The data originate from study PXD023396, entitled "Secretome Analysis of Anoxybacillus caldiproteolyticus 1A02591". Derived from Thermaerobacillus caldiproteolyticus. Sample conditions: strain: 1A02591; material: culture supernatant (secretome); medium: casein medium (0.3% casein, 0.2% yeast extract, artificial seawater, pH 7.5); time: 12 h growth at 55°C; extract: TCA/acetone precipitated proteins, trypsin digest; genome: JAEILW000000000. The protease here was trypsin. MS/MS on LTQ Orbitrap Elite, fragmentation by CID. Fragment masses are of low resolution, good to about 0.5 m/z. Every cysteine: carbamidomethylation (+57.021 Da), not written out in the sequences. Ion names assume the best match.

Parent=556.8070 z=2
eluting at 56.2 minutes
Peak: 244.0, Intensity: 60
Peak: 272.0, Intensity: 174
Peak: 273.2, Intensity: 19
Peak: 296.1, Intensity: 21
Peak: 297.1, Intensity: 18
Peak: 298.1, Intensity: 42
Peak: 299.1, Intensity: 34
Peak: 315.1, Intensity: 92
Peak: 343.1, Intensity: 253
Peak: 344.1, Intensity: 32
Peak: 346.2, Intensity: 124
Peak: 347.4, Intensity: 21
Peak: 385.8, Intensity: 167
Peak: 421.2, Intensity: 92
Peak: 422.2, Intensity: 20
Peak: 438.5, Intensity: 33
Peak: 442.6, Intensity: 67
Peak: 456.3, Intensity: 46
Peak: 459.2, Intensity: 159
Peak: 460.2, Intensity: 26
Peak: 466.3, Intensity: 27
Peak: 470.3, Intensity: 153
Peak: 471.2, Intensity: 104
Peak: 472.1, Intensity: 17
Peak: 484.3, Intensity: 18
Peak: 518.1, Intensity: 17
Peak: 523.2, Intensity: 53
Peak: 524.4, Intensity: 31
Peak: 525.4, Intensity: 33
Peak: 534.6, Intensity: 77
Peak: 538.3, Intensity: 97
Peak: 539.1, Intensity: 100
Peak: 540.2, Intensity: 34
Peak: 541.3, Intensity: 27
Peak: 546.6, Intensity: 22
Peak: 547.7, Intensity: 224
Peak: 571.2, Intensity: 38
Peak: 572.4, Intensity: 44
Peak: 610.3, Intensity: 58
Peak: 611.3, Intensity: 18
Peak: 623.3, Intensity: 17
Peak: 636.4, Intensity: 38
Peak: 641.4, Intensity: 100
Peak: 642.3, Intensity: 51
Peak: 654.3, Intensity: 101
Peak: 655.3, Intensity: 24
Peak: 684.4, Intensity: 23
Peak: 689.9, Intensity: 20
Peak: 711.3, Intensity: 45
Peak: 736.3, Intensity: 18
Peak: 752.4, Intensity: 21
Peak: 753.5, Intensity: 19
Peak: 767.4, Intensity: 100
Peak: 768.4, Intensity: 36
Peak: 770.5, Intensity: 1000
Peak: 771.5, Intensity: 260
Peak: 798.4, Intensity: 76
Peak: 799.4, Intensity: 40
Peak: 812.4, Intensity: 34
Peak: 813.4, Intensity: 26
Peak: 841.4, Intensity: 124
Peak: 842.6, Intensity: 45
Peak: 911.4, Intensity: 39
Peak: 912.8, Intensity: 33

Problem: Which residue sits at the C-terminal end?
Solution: Residue: arginine (R).

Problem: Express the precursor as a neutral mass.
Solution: First m/z − 1.00728, then × 2: 1111.599 Da.

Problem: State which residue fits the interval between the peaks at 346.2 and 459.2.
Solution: Spacing 113.0 -> leucine or isoleucine (L/I), residue mass 113.1.

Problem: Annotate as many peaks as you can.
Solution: {"y7": 770.5, "y7+i": 771.5, "b4": 343.1, "precursor-H2O^2": 547.7, "b3": 272.0, "y7^2": 385.8, "y4": 459.2, "y3": 346.2, "y8": 841.4, "b7": 654.3, "b8": 767.4, "y8^2": 421.2, "a4": 315.1, "a3": 244.0, "b6-H2O": 523.2, "y8+i": 842.6, "y5": 572.4, "b7-H2O": 636.4, "b8+i": 768.4, "b6": 541.3, "y4+i": 460.2, "y7-H2O": 752.4}

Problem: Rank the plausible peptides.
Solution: GDVAPTIIGNR
ID confidence: 99%
Runners-up: n/a

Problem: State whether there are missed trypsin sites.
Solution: None present.

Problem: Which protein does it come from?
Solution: Carbonic anhydrase/acetyltransferase-like protein (Isoleucine patch superfamily) (HNR31_000637, A0A7V9Z4P7), residues 44 to 54.

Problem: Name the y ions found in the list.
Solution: y3, y4, y5, y7 and y8.